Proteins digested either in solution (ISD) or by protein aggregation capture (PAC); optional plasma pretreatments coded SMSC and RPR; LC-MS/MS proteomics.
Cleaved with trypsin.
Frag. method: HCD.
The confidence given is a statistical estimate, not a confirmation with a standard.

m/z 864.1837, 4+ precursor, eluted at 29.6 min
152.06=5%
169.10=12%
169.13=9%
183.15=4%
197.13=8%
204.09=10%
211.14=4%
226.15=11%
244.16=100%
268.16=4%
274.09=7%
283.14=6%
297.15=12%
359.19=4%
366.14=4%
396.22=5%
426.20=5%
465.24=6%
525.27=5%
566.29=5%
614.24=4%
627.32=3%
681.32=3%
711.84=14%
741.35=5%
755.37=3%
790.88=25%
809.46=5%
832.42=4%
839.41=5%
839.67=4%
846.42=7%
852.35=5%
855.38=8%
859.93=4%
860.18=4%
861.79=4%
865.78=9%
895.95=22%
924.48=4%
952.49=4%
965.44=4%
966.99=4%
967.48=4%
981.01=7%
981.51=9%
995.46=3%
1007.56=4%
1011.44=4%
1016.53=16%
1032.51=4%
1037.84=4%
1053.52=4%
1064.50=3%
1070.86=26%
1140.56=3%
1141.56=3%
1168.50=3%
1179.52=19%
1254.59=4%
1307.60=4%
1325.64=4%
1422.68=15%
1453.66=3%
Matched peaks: y2 +PK at 244.16, y3 +D at 359.19, y7 at 809.46, y8 +D at 924.48, y9 +E at 1053.52, y10 +S at 1140.56, y11 +N at 1254.59, y12 +A at 1325.64, y13 +P at 1422.68, y13 2+ at 711.84, y16 2+ +IGA at 832.42, b2 +VP at 197.13, b3 +A at 268.16, b4 +Q at 396.22, b5 +E at 525.27, b8 +SQD at 855.38, b15 2+ at 755.37, b16 2+ +A at 790.88, b17 2+ +P at 839.41, b18 2+ +L at 895.95, b19 2+ +I at 952.49, b20 2+ +G at 981.01, b21 2+ +A at 1016.53, b31 3+ at 1032.51, b32 3+ +D at 1070.86, y2-H2O at 226.15, b12-NH3 at 1168.50, a2 at 169.13, parent-NH3 4+ at 859.93, internal-PA at 169.10, internal-PL-CO at 183.15, internal-PL at 211.14, internal-PAN at 283.14, internal-PAQ at 297.15, internal-PAQE at 426.20, internal-HLVD at 465.24, internal-PANSED at 614.24, parent-NH3 4+ isotope at 860.18, b20 2+ isotope at 981.51, y10 isotope at 1141.56
Call: VPAQESQDVSGSRPAAPLIGAPANSEDTHLVDPK (98%)
Molecular formula: C147H237N43O53
Monoisotopic mass: 3452.7172 Da
Explained intensity: 76%
Cleavages seen: 20 of 33
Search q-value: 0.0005